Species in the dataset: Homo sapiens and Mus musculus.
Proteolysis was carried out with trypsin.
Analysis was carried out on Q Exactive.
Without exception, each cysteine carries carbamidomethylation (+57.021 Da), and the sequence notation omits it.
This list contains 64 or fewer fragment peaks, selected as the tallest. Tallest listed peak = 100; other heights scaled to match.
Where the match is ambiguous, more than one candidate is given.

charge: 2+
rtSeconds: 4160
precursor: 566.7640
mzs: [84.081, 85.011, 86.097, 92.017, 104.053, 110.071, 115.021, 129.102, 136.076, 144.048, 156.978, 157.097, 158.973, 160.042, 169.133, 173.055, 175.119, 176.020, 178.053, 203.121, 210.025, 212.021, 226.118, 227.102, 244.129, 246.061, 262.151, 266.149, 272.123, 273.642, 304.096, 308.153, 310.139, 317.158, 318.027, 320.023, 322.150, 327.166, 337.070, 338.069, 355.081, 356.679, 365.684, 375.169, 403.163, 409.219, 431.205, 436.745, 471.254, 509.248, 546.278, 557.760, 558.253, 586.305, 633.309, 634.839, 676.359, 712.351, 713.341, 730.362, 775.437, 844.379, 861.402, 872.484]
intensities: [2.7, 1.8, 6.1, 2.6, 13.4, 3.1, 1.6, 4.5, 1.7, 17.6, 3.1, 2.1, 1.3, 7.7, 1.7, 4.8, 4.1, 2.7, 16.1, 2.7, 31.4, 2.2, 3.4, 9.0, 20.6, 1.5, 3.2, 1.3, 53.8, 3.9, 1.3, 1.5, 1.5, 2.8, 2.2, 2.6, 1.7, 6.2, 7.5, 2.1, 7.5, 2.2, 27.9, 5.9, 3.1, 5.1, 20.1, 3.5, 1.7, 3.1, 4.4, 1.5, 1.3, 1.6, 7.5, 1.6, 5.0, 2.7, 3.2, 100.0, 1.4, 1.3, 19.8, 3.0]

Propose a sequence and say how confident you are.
{"N(+0.98)GVMPSHFSR": 0.99}

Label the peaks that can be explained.
175.119  y1 +R
262.151  y2 +S
409.219  y3 +F
546.278  y4 +H
633.309  y5 +S
317.158  y5(2+)
730.362  y6 +P
365.684  y6(2+)
861.402  y7 +M
431.205  y7(2+)
509.248  y9(2+) +GV
173.055  b2 +N(+0.98)G
272.123  b3 +V
403.163  b4 +M
308.153  y5-H2O(2+)
712.351  y6-H2O
713.341  y6-NH3
356.679  y6-H2O(2+)
844.379  y7-NH3
244.129  a3
375.169  a4
557.760  precursor-H2O(2+)
558.253  precursor-NH3(2+)
129.102  internal GV-CO
157.097  internal GV
322.150  internal PSH
104.053  M immonium
110.071  H immonium

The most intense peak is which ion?
Ion y6 is the peak at m/z 730.362: the last 6 residues (PSHFSR), charge 1+.

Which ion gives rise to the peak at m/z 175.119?
At m/z 175.119: y1, corresponding to the last residue (R), charge 1+.